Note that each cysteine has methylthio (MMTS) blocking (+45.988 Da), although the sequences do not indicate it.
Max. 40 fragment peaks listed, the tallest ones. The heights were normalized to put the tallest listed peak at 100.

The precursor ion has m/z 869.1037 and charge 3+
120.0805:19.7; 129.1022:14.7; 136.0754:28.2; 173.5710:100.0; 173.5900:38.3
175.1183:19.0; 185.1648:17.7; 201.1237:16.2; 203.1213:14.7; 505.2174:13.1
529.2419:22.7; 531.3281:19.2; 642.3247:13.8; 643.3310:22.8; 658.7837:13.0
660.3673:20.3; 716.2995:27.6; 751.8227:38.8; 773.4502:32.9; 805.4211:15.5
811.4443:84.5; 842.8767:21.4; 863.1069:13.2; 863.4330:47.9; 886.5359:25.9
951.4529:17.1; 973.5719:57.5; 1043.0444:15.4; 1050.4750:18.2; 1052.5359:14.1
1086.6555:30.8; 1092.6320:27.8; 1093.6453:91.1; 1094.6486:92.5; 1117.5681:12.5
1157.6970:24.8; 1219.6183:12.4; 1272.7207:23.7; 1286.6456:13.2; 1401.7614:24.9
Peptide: QGAAGHGGGSSLSHEDALSLLEGLVSR
Certainty: fairly high
Molecular formula: C108H177N35O40 | Monoisotopic mass: 2604.2892 Da | Mass error: +0.0 ppm | Share of listed intensity explained: 42% | Backbone bonds with an ion: 10 of 26 | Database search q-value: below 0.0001 | Neutral mass: 2604.289 Da | Order taken from the database: Q1-H14, G23-S26
Fragment annotation:
y1 175.1183
y5 531.3281
y6 660.3673
y7 773.4502
y8 886.5359
y9 973.5719
y10 1086.6555
y11 1157.6970
y12 1272.7207
y13 1401.7614
y6-NH3 643.3310
b6-NH3 505.2174
b13-NH3 1050.4750
b15-NH3++ 658.7837
b16-NH3++ 716.2995
b17-NH3++ 751.8227
prec-H2O+++ 863.1069
prec-NH3+++ 863.4330
int. SL 201.1237

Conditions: organism=Mus musculus. Sample conditions: material: lacrimal gland; strain: NOR/LtJ (NOD-derived); health: Sjögren's disease model (dry eye); time: 38 weeks of age; extract: urea lysate, S-Trap tryptic digest. The protease here was trypsin. The instrument was Orbitrap Fusion ETD, and the fragmentation method was HCD.